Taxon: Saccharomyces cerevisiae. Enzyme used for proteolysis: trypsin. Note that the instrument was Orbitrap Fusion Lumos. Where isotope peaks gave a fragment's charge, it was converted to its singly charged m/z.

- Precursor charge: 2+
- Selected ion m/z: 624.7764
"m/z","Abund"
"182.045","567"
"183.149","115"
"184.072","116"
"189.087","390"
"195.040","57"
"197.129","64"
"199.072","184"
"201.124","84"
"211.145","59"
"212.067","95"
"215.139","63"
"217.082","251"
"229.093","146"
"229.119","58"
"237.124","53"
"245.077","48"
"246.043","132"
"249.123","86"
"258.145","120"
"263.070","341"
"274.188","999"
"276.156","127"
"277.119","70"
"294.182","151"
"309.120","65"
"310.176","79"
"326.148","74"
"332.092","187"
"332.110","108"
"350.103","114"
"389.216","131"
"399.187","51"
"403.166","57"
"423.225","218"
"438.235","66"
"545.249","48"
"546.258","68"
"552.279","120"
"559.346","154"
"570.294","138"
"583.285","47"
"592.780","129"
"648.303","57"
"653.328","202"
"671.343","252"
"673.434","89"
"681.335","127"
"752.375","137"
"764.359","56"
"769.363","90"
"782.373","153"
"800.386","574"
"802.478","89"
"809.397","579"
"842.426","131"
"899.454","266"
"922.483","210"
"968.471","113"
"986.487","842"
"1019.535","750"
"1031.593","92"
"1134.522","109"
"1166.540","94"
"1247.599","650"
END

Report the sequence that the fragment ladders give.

The precursor sits at m/z 624.7764 with charge 2+, so the neutral mass is 1247.538 Da.

y fragments, read from the C-terminus, starting with one water and one proton (19.018):
y2 276.156: +257.138 = a mass that would fit E + K, or R + T
y3 423.225: +147.069 = F
y4 570.294: +147.069 = F
y5 671.343: +101.049 = T
y6 800.386: +129.043 = E
y7 899.454: +99.068 = V
y8 986.487: +87.033 = S
MH+ exceeds the last y ion by 262.06, corresponding to a mass that would fit D + M(+15.99)

For the b series, read from the N-terminus and start from a proton (1.007):
b2 263.070: +262.063 = a mass that would fit D + M(+15.99), or M + M
b3 350.103: +87.033 = S

That gives {262.063}SVETFF{257.138}; these steps do not settle the rest.

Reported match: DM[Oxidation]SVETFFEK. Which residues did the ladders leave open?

262.063 = DM[Oxidation] (calculated 262.062)
257.138 = EK (calculated 257.138)
Whole peptide: calculated 1247.538 Da, measured 1247.538.

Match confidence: 0.99
Peak assignments: b2-CH4SO (199.072) | y2-H2O (258.145) | b2 (263.070) | y2 (276.156) | b3-H2O (332.092) | b3 (350.103) | y3 (423.225) | y4-H2O (552.279) | y4 (570.294) | precursor-CH4SO(2+) (592.780) | y5-H2O (653.328) | y5 (671.343) | y6-H2O (782.373) | y6 (800.386) | y7 (899.454) | y8-H2O (968.471) | y8 (986.487)